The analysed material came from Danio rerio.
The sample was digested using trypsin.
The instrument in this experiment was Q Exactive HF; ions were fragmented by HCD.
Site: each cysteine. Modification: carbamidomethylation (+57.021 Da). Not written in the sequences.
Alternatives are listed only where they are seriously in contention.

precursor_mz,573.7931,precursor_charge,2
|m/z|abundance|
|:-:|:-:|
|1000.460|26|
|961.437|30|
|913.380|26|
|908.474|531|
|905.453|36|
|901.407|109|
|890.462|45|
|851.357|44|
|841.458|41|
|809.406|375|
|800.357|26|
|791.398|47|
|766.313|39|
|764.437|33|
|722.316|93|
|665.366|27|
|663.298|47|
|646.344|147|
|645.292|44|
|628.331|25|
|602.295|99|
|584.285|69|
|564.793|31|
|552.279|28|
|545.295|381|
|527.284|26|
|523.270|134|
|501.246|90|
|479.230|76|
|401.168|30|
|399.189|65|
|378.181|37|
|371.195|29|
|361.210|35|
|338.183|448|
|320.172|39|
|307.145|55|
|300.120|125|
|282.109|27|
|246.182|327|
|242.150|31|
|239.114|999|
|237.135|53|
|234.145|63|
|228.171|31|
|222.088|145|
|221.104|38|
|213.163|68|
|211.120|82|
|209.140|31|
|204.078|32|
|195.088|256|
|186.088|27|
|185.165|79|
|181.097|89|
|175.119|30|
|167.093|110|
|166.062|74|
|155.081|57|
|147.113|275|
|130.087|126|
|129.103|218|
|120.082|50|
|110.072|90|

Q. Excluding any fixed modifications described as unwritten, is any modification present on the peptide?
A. No reportable modification.

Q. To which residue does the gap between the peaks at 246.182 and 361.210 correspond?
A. The residue mass of aspartate (D) is 115.027, which matches the gap of 115.028.

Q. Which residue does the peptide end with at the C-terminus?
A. K (lysine).

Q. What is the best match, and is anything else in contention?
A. THVYTPSDVK
Posterior probability: 0.99
Next best: n/a

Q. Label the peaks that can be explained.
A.
239.114,b2
908.474,y8
338.183,b3
545.295,y5
809.406,y7
246.182,y2
147.113,y1
129.103,y1-H2O
646.344,y6
523.270,y9++
130.087,y1-NH3
300.120,internal PSD
901.407,b8
602.295,b5
110.072,immonium H
501.246,b4
211.120,a2
584.285,b5-H2O
399.189,internal PSDV
237.135,internal HV
791.398,y7-H2O
890.462,y8-H2O
320.172,b3-H2O
221.104,b2-H2O
361.210,y3
228.171,y2-H2O
564.793,precursor-H2O++
209.140,internal HV-CO
401.168,internal TPSD
282.109,internal PSD-H2O
527.284,y5-H2O
628.331,y6-H2O

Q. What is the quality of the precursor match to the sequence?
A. theoretical_mz=573.7931; error=0.0 ppm.

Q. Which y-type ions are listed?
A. y1, y2, y3, y5, y6, y7, y8 and y9.

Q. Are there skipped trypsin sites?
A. Zero.

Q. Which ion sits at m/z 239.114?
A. The ion b2 gives the peak at m/z 239.114; it corresponds to the first 2 residues (TH), charge 1+.